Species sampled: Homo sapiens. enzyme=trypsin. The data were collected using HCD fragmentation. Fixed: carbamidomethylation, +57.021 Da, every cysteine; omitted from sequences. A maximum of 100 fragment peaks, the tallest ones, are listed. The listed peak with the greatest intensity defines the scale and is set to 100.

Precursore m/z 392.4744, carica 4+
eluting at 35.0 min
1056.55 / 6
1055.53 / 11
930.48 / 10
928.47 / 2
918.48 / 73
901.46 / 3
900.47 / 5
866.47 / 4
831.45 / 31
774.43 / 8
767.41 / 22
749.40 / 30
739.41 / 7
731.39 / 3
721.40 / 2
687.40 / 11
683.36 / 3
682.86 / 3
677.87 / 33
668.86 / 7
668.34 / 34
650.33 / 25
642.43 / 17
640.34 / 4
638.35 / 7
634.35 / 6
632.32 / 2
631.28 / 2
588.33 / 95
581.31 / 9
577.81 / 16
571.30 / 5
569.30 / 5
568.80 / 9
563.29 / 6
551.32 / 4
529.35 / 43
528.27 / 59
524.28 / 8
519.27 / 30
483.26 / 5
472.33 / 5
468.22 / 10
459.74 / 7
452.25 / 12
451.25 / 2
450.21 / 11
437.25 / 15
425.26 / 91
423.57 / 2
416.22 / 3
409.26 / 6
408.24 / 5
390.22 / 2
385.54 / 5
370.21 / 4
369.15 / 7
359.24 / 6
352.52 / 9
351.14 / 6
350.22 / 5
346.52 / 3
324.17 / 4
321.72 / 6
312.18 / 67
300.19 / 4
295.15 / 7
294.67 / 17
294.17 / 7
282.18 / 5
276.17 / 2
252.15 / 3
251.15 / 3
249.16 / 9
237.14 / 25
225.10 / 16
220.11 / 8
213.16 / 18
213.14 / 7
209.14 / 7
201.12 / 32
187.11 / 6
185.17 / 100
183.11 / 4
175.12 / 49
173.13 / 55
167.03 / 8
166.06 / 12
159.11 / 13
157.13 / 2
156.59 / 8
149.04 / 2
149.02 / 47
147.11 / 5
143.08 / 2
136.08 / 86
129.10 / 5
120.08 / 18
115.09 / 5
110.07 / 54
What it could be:
1. LVSLVHSGSVYLHR: high, 99%
Molecular formula: C71H115N21O19 | Monoisotopic mass: 1565.8678 Da | Matched intensity: 72% | Cleavages seen: 12 of 13 | From protein: Thioredoxin domain-containing protein 11 (TXNDC11, Q6PKC3) | Location: 310-323 | Organism: Homo sapiens | Precursor neutral mass: 1565.868 Da | Stretches of unproven order: L1-V2
Peak labels: y1 at 175.12 | y2 at 312.18 | y2++ at 156.59 | y3 at 425.26 | y3++ at 213.14 | y4 at 588.33 | y4++ at 294.67 | y5 at 687.40 | y6 at 774.43 | y7 at 831.45 | y7++ at 416.22 | y8 at 918.48 | y8++ at 459.74 | y9 at 1055.53 | y9++ at 528.27 | y9+++ at 352.52 | y10++ at 577.81 | y10+++ at 385.54 | y11++ at 634.35 | y12++ at 677.87 | y12+++ at 452.25 | b2 at 213.16 | b3 at 300.19 | y2-H2O at 294.17 | y2-NH3 at 295.15 | y3-NH3 at 408.24 | y4-NH3 at 571.30 | y8-H2O at 900.47 | y8-NH3 at 901.46 | y9-H2O++ at 519.27 | y10-H2O++ at 568.80 | y10-NH3++ at 569.30 | y12-H2O++ at 668.86 | b3-H2O at 282.18 | a2 at 185.17 | int(VS-CO) at 159.11 | int(SL-CO) at 173.13 | int(SL-H2O) at 183.11 | int(VS) at 187.11 | int(SL) at 201.12 | int(VH-CO) at 209.14 | int(HS) at 225.10 | int(VH) at 237.14 | int(LH) at 251.15 | int(VHS) at 324.17 | int(LVH) at 350.22 | int(HSGS) at 369.15 | int(SLVH) at 437.25 | Imm-H at 110.07 | Imm-Y at 136.08